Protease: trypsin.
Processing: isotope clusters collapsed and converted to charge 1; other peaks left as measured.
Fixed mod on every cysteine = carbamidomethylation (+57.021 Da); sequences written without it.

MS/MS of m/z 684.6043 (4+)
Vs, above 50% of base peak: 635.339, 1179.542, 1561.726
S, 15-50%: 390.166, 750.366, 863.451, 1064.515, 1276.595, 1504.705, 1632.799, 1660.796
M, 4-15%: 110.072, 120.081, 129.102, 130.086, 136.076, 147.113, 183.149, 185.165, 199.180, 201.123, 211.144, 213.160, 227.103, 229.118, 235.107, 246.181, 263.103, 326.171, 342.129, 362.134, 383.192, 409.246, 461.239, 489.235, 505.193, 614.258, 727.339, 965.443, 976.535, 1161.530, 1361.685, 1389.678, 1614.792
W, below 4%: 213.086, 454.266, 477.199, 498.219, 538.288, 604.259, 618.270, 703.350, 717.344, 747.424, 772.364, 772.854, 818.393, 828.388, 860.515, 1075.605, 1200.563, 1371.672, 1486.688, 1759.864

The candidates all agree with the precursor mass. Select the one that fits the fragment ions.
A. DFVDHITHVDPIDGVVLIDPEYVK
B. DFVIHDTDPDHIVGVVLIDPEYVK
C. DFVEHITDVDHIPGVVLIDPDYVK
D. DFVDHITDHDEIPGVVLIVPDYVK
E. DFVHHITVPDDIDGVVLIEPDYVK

Candidate A. Looking at matched b and y ions, we get 23 for A, 16 for B, 4 for C, 8 for D and 14 for E.

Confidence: confident
Assignments: 1179.542 = b10; 1561.726 = b14; 635.339 = y5; 1276.595 = b11; 863.451 = y7; 1504.705 = b13; 750.366 = y6; 390.166 = int. PEY; 1632.799 = a15; 1660.796 = b15; 1064.515 = b9; 976.535 = y8; 1361.685 = a12; 1389.678 = b12; 383.192 = int. PIDG; 227.103 = int. PE; 965.443 = b8; 409.246 = y3; 326.171 = int. DPI; 183.149 = int. PI-CO; 147.113 = y1; 263.103 = b2; 1161.530 = b10-H2O; 489.235 = int. PEYV; 342.129 = int. DPE; 185.165 = int. VL-CO; 235.107 = a2; 120.081 = F immonium; 129.102 = y1-H2O; 727.339 = b6; 136.076 = Y immonium; 505.193 = int. DPEY; 246.181 = y2; 110.072 = H immonium; 130.086 = y1-NH3; 614.258 = b5; 213.160 = int. VL; 229.118 = int. ID; 211.144 = int. PI; 201.123 = int. ID-CO; 828.388 = b7; 1759.864 = b16; 1075.605 = y9; 1371.672 = b12-H2O; 213.086 = int. DP; 772.364 = b14-H2O²⁺; 1486.688 = b13-H2O; 477.199 = b4; 538.288 = y4